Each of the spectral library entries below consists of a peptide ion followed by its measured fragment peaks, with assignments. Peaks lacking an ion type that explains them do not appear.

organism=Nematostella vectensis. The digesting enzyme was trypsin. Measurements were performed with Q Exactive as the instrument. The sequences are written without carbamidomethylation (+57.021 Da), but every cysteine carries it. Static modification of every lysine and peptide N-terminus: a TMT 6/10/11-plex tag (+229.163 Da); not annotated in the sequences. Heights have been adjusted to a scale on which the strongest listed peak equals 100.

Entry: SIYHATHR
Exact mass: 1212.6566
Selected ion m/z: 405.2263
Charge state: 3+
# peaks
mz=110.071 int=100 = imm H
mz=112.086 int=3 = imm R-NH3
mz=136.075 int=26 = imm Y
mz=157.108 int=1 = y1-H2O
mz=175.118 int=26 = y1
mz=181.108 int=1 = int HA-CO
mz=209.102 int=3 = int HA
mz=230.169 int=7 = cleaved tag
mz=239.113 int=3 = int TH
mz=289.206 int=2 = a1
mz=292.139 int=1 = int HAT-H2O
mz=295.150 int=4 = y2-NH3
mz=310.149 int=2 = int HAT
mz=317.201 int=16 = b1
mz=396.197 int=2 = y3-NH3
mz=402.290 int=10 = a2
mz=412.274 int=3 = b2-H2O
mz=413.224 int=12 = y3
mz=430.284 int=33 = b2
mz=440.234 int=1 = y7-H2O^2+
mz=466.250 int=4 = y4-H2O
mz=467.232 int=2 = y4-NH3
mz=484.261 int=26 = y4
mz=565.352 int=8 = a3
mz=593.347 int=30 = b3
mz=603.308 int=2 = y5-H2O
mz=621.319 int=10 = y5
mz=702.410 int=3 = a4
mz=730.405 int=6 = b4
mz=784.381 int=1 = y6
mz=801.442 int=2 = b5
mz=884.479 int=1 = b6-H2O
Match confidence: 99%

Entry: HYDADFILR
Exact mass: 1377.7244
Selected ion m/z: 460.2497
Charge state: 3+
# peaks
mz=110.071 int=5 = imm H
mz=112.087 int=3 = imm R-NH3
mz=120.080 int=35 = imm F
mz=136.075 int=100 = imm Y
mz=158.092 int=5 = y1-NH3
mz=175.118 int=32 = y1
mz=187.071 int=3 = int DA
mz=199.180 int=3 = int IL-CO
mz=227.174 int=1 = int IL
mz=230.169 int=29 = cleaved tag
mz=233.164 int=7 = int FI-CO
mz=235.106 int=6 = int DF-CO
mz=251.101 int=2 = int YD-CO
mz=261.159 int=4 = int FI
mz=263.102 int=5 = int DF
mz=271.175 int=12 = y2-NH3
mz=279.096 int=7 = int YD
mz=288.202 int=18 = y2
mz=302.097 int=4 = int DAD
mz=334.137 int=3 = int ADF
mz=339.232 int=36 = a1
mz=367.227 int=76 = b1
mz=384.258 int=3 = y3-NH3
mz=401.285 int=19 = y3
mz=407.188 int=2 = b5-H2O^2+
mz=447.222 int=2 = int ADFI
mz=502.294 int=2 = a2
mz=530.289 int=8 = b2
mz=531.327 int=2 = y4-NH3
mz=548.353 int=27 = y4
mz=645.316 int=81 = b3
mz=646.358 int=1 = y5-NH3
mz=663.379 int=14 = y5
mz=716.352 int=8 = b4
mz=734.415 int=11 = y6
mz=831.379 int=23 = b5
mz=849.440 int=9 = y7
Match confidence: 99%

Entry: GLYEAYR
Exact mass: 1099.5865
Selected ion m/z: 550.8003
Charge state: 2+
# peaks
mz=102.055 int=13 = imm E
mz=112.087 int=14 = imm R-NH3
mz=136.075 int=90 = imm Y
mz=157.108 int=3 = y1-H2O
mz=158.092 int=28 = y1-NH3
mz=175.118 int=100 = y1
mz=230.169 int=54 = cleaved tag
mz=235.107 int=6 = int AY
mz=259.195 int=5 = a1
mz=287.190 int=20 = b1
mz=293.111 int=5 = int YE
mz=321.154 int=21 = y2-NH3
mz=338.181 int=6 = y2
mz=364.148 int=5 = int YEA
mz=372.279 int=12 = a2
mz=392.191 int=7 = y3-NH3
mz=400.274 int=28 = b2
mz=409.217 int=32 = y3
mz=535.341 int=7 = a3
mz=538.260 int=4 = y4
mz=541.791 int=3 = precursor-H2O^2+
mz=563.336 int=34 = b3
mz=664.383 int=17 = a4
mz=692.378 int=85 = b4
mz=701.321 int=10 = y5
mz=735.420 int=12 = a5
mz=763.414 int=54 = b5
mz=814.405 int=7 = y6
Match confidence: 99%

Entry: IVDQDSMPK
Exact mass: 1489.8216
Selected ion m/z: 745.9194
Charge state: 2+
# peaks
mz=230.169 int=100 = cleaved tag
mz=315.258 int=25 = a1
mz=343.253 int=44 = b1
mz=376.274 int=15 = y1
mz=414.327 int=4 = a2
mz=442.321 int=17 = b2
mz=473.327 int=92 = y2
mz=557.348 int=43 = b3
mz=604.367 int=8 = y3
mz=667.396 int=5 = b4-H2O
mz=691.398 int=31 = y4
mz=800.431 int=31 = b5
mz=806.425 int=7 = y5
mz=859.470 int=2 = a6
mz=869.449 int=4 = b6-H2O
mz=887.463 int=22 = b6
mz=917.457 int=5 = y6-NH3
mz=934.482 int=16 = y6
mz=990.511 int=9 = a7
mz=1000.494 int=8 = b7-H2O
mz=1018.504 int=20 = b7
mz=1049.510 int=12 = y7
mz=1148.578 int=16 = y8
Match confidence: 99%

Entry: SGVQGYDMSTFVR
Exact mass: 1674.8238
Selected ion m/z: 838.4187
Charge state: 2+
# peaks
mz=104.053 int=18 = imm M
mz=112.087 int=6 = imm R-NH3
mz=120.081 int=38 = imm F
mz=136.075 int=15 = imm Y
mz=158.092 int=11 = y1-NH3
mz=175.118 int=85 = y1
mz=230.169 int=100 = cleaved tag
mz=257.160 int=12 = y2-NH3
mz=274.186 int=6 = y2
mz=289.206 int=12 = a1
mz=317.201 int=23 = b1
mz=336.118 int=6 = int GYD
mz=374.222 int=24 = b2
mz=404.228 int=9 = y3-NH3
mz=421.254 int=6 = y3
mz=445.296 int=30 = a3
mz=464.176 int=5 = int QGYD
mz=473.291 int=36 = b3
mz=573.355 int=6 = a4
mz=601.348 int=29 = b4
mz=609.333 int=6 = y5
mz=658.370 int=13 = b5
mz=740.373 int=85 = y6
mz=793.439 int=8 = a6
mz=821.431 int=15 = b6
mz=855.400 int=10 = y7
mz=936.459 int=71 = b7
mz=1067.497 int=10 = b8
mz=1075.483 int=24 = y9
mz=1136.515 int=5 = b9-H2O
mz=1154.527 int=8 = b9
mz=1185.526 int=7 = y10-H2O
mz=1203.543 int=14 = y10
mz=1237.572 int=11 = b10-H2O
mz=1255.576 int=12 = b10
mz=1302.599 int=5 = y11
mz=1359.627 int=19 = y12
mz=1402.650 int=8 = b11
Match confidence: 99%